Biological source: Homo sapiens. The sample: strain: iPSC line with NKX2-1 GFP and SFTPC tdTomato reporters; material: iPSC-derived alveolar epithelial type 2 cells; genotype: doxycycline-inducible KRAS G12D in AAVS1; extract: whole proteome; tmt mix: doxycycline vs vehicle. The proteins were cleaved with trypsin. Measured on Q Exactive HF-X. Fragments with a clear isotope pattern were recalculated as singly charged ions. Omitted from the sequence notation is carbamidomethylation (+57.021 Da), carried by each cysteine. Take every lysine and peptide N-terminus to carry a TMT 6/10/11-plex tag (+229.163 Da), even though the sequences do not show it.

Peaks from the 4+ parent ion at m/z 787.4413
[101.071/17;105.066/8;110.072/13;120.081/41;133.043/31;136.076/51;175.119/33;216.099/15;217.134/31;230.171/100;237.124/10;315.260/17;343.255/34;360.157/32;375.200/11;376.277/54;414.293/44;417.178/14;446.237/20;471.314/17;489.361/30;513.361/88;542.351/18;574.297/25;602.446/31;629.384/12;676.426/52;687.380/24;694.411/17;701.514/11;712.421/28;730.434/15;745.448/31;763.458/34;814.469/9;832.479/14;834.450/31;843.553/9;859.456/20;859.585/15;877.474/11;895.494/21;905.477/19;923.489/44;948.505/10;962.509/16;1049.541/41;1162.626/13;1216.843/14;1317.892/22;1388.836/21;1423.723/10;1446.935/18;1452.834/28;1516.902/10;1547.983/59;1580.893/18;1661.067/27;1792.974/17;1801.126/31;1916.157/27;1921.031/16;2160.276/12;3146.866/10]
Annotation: F immonium (120.081), C(cam) immonium (133.043), Y immonium (136.076), intact tag (230.171), a1 (315.260), b1 (343.255), int(PFD) (360.157), y1 (376.277), b2 (414.293), int(PFDG) (417.178), y2 (489.361), b3 (513.361), y3 (602.446), b4 (676.426), y4 (701.514), b5-H2O (745.448), b5 (763.458), y6 (859.585), a6 (895.494), b6-H2O (905.477), b6 (923.489), y7 (1216.843), y8 (1317.892), y9 (1446.935), y10 (1547.983), y11 (1661.067), y13-CH4SO (1801.126), y14-CH4SO (1916.157), y16-CH4SO (2160.276)
Peptide: IAVYSCPFDGM[+15.9949]ITETKGTVLIK (confidence 99%)
Modifications: oxidation on M11 | Precursor error: -0.5 ppm | Matched intensity: 62% | Bond coverage: 16 of 21 | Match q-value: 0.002 | Protein match: T-complex protein 1 subunit theta (CCT8, P50990) | Organism: Homo sapiens